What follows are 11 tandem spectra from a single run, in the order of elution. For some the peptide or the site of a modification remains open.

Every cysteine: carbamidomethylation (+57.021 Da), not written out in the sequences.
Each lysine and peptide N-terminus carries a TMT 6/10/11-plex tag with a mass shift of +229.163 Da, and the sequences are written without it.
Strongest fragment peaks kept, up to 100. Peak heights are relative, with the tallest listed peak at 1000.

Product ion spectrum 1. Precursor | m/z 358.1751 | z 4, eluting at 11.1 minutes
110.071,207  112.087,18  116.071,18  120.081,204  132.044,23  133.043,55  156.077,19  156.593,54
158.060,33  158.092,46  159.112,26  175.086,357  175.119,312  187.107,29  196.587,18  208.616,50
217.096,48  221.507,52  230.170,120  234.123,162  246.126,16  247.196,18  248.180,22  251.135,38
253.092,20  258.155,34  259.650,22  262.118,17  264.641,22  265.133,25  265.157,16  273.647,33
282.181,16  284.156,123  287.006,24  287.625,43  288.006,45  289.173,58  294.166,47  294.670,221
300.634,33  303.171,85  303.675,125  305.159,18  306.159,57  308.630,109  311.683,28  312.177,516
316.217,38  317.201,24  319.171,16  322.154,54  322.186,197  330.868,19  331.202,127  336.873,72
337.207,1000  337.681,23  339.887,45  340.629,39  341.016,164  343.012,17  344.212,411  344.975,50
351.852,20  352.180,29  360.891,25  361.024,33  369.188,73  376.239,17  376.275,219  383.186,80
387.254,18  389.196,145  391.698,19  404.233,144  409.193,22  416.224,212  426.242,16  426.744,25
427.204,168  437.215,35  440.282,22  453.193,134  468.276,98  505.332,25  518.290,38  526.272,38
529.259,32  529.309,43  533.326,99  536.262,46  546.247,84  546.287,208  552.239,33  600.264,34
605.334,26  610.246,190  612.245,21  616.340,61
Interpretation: no confident match
Measured neutral mass: 1428.671 Da

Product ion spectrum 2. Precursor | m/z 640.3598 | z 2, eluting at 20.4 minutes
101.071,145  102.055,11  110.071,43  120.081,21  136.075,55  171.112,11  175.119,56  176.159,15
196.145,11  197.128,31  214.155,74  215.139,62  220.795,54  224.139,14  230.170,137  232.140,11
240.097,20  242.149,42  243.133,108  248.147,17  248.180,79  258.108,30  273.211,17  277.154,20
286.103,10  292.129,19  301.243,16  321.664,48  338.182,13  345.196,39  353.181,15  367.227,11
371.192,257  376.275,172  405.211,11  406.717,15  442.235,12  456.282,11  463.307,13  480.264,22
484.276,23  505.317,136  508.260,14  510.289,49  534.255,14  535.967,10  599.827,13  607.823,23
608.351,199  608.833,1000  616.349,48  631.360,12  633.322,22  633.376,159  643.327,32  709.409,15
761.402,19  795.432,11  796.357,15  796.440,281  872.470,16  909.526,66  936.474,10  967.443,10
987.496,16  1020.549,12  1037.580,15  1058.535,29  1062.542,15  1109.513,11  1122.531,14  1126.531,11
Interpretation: not identified
Measured neutral mass: 1278.705 Da

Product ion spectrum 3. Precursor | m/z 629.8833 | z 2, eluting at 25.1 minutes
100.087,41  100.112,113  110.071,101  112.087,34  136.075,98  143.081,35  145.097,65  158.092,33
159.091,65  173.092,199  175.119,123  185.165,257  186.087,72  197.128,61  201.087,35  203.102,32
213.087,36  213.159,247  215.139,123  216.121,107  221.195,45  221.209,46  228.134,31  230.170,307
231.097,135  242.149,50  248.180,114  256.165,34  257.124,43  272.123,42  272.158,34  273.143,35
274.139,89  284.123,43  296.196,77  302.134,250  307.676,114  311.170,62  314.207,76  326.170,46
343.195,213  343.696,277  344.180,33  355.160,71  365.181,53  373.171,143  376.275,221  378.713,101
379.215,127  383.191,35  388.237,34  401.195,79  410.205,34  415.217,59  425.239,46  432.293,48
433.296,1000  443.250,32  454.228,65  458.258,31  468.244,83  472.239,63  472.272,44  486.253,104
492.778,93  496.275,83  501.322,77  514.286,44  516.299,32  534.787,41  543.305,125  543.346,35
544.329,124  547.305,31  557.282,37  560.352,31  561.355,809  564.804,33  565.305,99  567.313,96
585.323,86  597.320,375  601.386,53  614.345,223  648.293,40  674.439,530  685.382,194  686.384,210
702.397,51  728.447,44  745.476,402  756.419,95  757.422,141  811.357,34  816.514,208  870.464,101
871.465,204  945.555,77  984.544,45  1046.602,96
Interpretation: not identified
Measured neutral mass: 1257.752 Da

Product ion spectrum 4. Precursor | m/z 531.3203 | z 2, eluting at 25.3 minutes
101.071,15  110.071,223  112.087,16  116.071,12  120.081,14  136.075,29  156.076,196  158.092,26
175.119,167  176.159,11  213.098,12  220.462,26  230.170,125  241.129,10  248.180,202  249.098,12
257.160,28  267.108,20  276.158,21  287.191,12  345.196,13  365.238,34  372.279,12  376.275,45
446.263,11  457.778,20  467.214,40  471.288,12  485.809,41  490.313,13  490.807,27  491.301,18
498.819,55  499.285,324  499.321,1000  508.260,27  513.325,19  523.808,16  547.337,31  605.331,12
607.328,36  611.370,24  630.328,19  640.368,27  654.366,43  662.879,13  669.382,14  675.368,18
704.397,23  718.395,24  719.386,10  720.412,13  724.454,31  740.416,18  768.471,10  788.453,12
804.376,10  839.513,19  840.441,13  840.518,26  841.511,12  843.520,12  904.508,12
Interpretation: GLGM(+15.99)AIVR [moderate]
Measured neutral mass: 1060.626 Da
Annotated peaks:
mz,ion
112.09,Imm-R-NH3
158.09,y1-NH3
175.12,y1
230.17,tag ion
257.16,y2-NH3
287.19,b1
372.28,a2
499.32,precursor-CH4SO^2
611.37,b5-CH4SO
675.37,b5
724.45,b6-CH4SO
788.45,b6

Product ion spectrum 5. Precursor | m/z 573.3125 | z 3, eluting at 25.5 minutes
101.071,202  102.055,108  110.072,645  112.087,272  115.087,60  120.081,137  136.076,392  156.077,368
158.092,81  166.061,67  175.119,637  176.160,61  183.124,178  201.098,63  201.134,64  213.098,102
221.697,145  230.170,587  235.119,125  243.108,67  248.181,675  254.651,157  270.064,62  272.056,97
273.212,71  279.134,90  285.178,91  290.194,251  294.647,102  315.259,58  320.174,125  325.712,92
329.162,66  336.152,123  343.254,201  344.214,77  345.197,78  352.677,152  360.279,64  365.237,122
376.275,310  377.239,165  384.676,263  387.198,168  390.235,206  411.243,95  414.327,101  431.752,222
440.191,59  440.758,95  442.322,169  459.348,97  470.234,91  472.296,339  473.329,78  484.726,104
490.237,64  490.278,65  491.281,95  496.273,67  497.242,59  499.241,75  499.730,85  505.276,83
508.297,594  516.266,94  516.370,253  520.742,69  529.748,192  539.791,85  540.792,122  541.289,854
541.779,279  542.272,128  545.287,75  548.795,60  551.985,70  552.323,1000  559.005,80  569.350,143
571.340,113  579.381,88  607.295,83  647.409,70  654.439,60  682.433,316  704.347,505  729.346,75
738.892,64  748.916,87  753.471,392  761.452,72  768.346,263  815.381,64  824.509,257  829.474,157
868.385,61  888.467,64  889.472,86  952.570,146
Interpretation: no confident match
Measured neutral mass: 1716.916 Da
Some peaks fit a peptide that may have been co-isolated: LEPLAAQPHM(+15.99)PDR (3+), giving y1 175.12, y3 387.20, b2 472.30, b3 569.35, b4 682.43, b5 753.47, y6 768.35, b6 824.51, b7 952.57

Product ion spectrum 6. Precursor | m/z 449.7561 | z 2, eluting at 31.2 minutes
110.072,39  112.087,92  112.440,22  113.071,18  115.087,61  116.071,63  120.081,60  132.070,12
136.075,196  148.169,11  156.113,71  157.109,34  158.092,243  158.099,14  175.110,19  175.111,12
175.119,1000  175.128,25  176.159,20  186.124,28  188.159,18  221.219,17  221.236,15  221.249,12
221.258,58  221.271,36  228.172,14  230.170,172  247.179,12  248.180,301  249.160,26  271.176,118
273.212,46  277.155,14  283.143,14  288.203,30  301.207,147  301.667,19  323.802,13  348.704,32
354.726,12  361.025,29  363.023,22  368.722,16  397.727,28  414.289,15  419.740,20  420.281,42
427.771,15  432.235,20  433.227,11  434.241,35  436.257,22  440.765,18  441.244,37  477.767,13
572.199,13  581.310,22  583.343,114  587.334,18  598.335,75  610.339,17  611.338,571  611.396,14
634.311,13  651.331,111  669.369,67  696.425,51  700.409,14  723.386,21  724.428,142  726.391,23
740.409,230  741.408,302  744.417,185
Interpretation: unidentified
Measured neutral mass: 897.498 Da

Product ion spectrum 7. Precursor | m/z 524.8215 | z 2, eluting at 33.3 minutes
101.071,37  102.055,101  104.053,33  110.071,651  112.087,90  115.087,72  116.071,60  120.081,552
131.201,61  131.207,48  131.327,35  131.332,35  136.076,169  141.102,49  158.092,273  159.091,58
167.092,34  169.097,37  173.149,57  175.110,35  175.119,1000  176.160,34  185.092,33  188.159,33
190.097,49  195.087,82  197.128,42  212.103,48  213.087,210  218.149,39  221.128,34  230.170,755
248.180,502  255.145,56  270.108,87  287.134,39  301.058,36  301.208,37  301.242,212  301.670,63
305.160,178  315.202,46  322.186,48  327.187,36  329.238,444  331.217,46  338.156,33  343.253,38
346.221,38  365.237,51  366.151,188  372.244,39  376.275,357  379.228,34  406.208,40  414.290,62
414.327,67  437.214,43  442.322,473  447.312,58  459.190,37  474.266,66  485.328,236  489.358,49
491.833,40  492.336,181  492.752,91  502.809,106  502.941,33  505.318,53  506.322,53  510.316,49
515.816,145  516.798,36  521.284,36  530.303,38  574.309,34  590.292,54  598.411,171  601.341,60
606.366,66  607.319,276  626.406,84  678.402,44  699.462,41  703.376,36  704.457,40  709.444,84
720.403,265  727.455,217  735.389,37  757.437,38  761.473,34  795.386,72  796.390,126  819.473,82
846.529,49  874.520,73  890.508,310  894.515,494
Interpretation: VLPSTFR [low]
Measured neutral mass: 1047.628 Da
Annotated peaks:
mz,ion
112.09,Imm-R-NH3
120.08,Imm-F
158.09,y1-NH3
175.12,y1
230.17,tag ion
301.24,a1
305.16,y2-NH3
322.19,y2
329.24,b1
406.21,y3-NH3
414.33,a2
442.32,b2
515.82,precursor-H2O^2
590.29,y5-NH3
598.41,a4
607.32,y5
626.41,b4
699.46,a5
703.38,y6-NH3
709.44,b5-H2O
720.40,y6
727.46,b5
846.53,a6
874.52,b6

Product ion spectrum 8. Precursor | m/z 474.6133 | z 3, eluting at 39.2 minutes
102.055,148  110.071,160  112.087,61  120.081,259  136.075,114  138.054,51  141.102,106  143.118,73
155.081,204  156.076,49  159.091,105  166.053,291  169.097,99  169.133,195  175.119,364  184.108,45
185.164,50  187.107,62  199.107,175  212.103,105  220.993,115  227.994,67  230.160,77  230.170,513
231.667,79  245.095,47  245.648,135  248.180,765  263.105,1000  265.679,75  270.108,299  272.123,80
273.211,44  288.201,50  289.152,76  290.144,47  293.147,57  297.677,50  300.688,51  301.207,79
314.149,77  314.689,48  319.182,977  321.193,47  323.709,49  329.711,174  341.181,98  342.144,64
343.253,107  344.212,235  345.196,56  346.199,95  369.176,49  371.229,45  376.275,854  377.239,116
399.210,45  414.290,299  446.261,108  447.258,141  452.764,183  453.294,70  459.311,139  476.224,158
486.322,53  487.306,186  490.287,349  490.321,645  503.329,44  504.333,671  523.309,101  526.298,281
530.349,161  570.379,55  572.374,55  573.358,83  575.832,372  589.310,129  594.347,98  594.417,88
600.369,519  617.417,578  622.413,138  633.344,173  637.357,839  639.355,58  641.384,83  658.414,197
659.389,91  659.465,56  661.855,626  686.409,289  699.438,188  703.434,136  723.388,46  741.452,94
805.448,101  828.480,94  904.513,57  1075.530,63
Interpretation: ALWVEAM(+15.99)K [high]
Theoretical neutral mass: 1420.8154 Da
Measured neutral mass: 1420.818 Da
Annotated peaks:
mz,ion
102.06,Imm-E
159.09,Imm-W
230.17,tag ion
265.68,y3-CH4SO^2
273.21,a1
297.68,y3^2
301.21,b1
376.28,y1
414.29,b2
459.31,y2-CH4SO
523.31,y2
530.35,y3-CH4SO
572.37,a3
594.35,y3
600.37,b3
659.39,y4-CH4SO
699.44,b4
723.39,y4
828.48,b5

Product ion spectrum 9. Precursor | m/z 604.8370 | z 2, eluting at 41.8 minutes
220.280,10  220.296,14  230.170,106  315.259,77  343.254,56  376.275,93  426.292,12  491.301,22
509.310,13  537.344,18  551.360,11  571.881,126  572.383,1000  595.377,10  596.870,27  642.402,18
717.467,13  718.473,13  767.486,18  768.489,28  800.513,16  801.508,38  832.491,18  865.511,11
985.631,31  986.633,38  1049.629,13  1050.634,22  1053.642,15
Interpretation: unidentified
Measured neutral mass: 1207.659 Da

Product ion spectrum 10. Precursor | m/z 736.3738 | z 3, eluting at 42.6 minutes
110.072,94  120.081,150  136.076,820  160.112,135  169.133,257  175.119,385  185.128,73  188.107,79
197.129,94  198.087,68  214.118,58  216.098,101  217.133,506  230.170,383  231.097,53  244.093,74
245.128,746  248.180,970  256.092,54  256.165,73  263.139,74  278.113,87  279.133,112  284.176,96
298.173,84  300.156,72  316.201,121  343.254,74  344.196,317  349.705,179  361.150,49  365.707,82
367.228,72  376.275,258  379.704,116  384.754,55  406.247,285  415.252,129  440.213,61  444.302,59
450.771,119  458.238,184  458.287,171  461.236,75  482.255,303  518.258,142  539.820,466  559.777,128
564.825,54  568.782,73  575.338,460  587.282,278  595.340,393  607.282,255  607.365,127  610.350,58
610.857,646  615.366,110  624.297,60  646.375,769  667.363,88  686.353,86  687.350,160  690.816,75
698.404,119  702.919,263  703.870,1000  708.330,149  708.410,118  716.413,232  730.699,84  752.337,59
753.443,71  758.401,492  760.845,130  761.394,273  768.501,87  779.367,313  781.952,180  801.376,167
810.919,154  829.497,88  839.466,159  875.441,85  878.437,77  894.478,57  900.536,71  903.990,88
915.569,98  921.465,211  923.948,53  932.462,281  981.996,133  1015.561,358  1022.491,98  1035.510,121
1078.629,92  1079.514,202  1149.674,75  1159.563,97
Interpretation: no peptide assigned
Measured neutral mass: 2206.100 Da

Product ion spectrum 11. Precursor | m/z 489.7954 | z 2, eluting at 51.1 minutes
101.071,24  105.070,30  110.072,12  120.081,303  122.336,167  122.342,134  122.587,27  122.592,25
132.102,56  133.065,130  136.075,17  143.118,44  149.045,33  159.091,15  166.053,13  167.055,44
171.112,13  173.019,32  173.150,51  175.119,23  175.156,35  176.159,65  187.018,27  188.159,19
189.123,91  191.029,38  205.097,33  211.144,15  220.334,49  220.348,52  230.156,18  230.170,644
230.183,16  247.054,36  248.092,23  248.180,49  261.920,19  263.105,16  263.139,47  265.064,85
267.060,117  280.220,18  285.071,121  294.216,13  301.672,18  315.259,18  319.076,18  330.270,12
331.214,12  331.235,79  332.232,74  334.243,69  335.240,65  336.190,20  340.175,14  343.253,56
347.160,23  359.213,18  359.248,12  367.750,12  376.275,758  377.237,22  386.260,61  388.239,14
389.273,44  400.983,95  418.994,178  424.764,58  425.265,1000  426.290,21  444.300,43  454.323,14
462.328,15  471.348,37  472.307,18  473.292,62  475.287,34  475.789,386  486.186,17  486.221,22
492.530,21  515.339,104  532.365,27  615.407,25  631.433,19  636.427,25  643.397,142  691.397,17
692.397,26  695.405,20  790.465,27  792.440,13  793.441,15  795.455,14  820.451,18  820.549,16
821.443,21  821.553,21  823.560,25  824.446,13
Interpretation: not identified
Measured neutral mass: 977.576 Da

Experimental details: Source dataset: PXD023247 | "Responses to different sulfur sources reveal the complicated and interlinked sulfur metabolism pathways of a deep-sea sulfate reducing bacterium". Derived from Oceanidesulfovibrio marinus. The sample: run type: fraction series; strain: CS1; material: cells. The peptides result from digestion with trypsin. Mass spectrometer Q Exactive Plus, fragmentation HCD.